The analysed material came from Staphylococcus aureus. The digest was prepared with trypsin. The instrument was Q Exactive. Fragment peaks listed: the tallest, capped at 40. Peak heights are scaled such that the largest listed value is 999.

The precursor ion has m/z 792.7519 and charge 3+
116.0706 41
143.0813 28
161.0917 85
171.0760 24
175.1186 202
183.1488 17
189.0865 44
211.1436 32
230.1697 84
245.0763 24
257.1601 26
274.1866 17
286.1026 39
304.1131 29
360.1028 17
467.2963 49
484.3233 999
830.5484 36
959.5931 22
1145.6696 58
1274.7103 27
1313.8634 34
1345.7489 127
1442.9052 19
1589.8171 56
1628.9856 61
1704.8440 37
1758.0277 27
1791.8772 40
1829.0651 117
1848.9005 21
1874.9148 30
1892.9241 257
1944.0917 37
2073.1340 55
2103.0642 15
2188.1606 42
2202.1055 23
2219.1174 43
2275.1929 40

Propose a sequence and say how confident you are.
* TSDEDAEWEK[TMT6plex]K[TMT6plex]DPLVR	0.99

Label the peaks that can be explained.
175.1186 = y(1), 274.1866 = y(2), 484.3233 = y(4), 1313.8634 = y(7), 1442.9052 = y(8), 1628.9856 = y(9), 1758.0277 = y(10), 1829.0651 = y(11), 1944.0917 = y(12), 2073.1340 = y(13), 2188.1606 = y(14), 2275.1929 = y(15), 189.0865 = b(2), 304.1131 = b(3), 1892.9241 = b(12), 2103.0642 = b(14), 257.1601 = y(2)-NH3, 467.2963 = y(4)-NH3, 171.0760 = b(2)-H2O, 286.1026 = b(3)-H2O, 1874.9148 = b(12)-H2O, 161.0917 = a(2), 183.1488 = int PL-CO, 211.1436 = int PL, 245.0763 = int DE, 360.1028 = int DED, 830.5484 = int K[TMT6plex]K[TMT6plex]D, 959.5931 = int EK[TMT6plex]K[TMT6plex]D, 230.1697 = whole tag

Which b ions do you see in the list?
b2, b3, b12 and b14.

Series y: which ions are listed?
y1, y2, y4, y7, y8, y9, y10, y11, y12, y13, y14 and y15.

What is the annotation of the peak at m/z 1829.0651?
m/z 1829.0651 is due to y(11), that is, the last 11 residues (AEWEKKDPLVR), charge 1+.

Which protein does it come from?
Pyruvate dehydrogenase E1 component subunit alpha (pdhA, P60089), residues 285 to 300.